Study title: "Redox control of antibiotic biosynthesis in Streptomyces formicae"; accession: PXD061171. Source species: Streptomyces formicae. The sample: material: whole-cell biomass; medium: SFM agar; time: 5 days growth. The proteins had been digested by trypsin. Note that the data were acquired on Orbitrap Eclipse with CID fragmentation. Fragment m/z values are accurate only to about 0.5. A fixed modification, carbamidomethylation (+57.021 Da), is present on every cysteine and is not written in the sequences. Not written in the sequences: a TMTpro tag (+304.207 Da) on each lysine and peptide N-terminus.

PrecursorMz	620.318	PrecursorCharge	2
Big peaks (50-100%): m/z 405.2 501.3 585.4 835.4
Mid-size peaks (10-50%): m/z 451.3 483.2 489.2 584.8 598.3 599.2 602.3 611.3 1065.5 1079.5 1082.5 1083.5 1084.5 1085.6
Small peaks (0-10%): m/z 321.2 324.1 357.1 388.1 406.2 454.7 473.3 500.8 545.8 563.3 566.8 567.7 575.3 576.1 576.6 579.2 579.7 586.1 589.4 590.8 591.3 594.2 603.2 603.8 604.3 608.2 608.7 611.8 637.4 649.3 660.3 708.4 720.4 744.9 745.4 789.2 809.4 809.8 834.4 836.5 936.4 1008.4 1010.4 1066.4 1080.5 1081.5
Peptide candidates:
1. TGWADTER 0.99
Mods: only the fixed ones
Bond coverage: 6 of 7
Source protein: Xaa-Pro aminopeptidase (KY5_7929, A0A291QN39)
Location: 23-30
Species: Streptomyces formicae
Observed mass: 1238.621 Da
Order not fixed by the main ion series: G2-W3
Peak annotations: 405.2 = y3, 591.3 = y5, 834.4 = y7, 649.3 = b3, 720.4 = b4, 835.4 = b5, 936.4 = b6, 1065.5 = b7, 388.1 = y3-NH3, 611.3 = precursor-H2O^2+, 836.5 = b5 M+1, 1066.4 = b7 M+1